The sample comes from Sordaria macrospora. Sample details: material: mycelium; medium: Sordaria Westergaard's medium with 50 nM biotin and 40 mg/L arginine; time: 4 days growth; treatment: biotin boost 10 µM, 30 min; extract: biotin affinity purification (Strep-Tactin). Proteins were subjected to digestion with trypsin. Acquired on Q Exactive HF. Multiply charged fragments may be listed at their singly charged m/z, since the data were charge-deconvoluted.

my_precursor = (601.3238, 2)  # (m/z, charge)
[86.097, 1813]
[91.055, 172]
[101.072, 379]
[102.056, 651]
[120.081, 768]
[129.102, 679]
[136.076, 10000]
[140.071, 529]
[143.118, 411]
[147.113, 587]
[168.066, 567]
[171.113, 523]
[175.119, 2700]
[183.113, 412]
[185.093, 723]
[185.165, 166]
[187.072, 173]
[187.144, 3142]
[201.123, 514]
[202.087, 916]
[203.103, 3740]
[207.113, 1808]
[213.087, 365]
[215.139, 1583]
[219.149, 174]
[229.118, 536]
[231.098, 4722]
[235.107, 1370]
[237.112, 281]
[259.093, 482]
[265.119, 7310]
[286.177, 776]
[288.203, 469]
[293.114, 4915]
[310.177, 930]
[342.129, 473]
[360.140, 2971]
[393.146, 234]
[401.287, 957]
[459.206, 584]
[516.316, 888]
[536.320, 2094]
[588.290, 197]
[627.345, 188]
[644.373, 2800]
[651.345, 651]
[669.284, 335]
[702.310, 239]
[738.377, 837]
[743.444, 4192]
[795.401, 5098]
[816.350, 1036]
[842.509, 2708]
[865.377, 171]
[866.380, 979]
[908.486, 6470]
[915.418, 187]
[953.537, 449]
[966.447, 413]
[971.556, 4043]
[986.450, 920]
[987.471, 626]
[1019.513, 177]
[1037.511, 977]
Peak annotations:
  175.12 y1
  288.20 y2
  401.29 y3
  516.32 y4
  644.37 y5
  743.44 y6
  842.51 y7
  971.56 y8
  231.10 b2
  360.14 b3
  459.21 b4
  627.35 y5-NH3
  953.54 y8-H2O
  213.09 b2-H2O
  342.13 b3-H2O
  203.10 a2
  86.10 imm(L/I)
  101.07 imm(Q)
  102.06 imm(E)
Likeliest peptide: TEEVVQDILR
Certainty: very high, 99%
Modifications: none; Chemical formula: C51H88N14O19; Monoisotopic mass: 1200.6350 Da; Error: -1.6 ppm; Explained intensity: 36%; Backbone bonds with an ion: 8 of 9; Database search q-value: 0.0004; Measured neutral mass: 1200.633 Da